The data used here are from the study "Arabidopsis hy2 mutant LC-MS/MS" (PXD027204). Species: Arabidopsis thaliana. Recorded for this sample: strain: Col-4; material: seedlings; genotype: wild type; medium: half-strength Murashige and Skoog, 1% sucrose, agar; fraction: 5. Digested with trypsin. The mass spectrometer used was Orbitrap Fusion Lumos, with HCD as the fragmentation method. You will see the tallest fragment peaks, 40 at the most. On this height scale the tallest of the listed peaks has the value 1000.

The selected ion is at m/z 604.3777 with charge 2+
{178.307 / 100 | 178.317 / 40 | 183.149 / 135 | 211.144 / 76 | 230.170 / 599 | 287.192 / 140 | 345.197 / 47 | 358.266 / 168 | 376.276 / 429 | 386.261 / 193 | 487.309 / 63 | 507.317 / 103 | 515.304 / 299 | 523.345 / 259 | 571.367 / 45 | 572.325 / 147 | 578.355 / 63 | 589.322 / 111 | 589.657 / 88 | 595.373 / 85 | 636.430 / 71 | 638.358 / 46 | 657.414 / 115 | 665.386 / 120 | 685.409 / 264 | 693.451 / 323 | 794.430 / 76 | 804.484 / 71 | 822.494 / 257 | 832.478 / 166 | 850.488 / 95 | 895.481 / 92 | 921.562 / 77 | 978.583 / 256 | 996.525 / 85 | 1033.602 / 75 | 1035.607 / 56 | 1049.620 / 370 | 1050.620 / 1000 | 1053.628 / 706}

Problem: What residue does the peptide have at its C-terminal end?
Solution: K (lysine).

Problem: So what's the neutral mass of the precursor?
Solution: The calculation (m/z − 1.00728) × 2 returns 1206.741 Da.

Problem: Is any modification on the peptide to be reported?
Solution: Yes, it has a TMT 6/10/11-plex tag on the N-terminus and a TMT 6/10/11-plex tag on K7.

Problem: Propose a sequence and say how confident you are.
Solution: [+229.1629]-GVEGLFK[+229.1629] - 0.99

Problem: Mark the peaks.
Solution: 230.170 (intact tag) | 287.192 (b1) | 358.266 (a2) | 376.276 (y1) | 386.261 (b2) | 487.309 (a3) | 515.304 (b3) | 523.345 (y2) | 572.325 (b4) | 595.373 (parent-H2O++) | 636.430 (y3) | 657.414 (a5) | 685.409 (b5) | 693.451 (y4) | 804.484 (y5-H2O) | 822.494 (y5) | 832.478 (b6) | 921.562 (y6)

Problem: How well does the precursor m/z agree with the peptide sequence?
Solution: By calculation the m/z is 604.3762, which means an error of +2.5 ppm.

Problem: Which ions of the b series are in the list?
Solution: b1, b2, b3, b4, b5 and b6.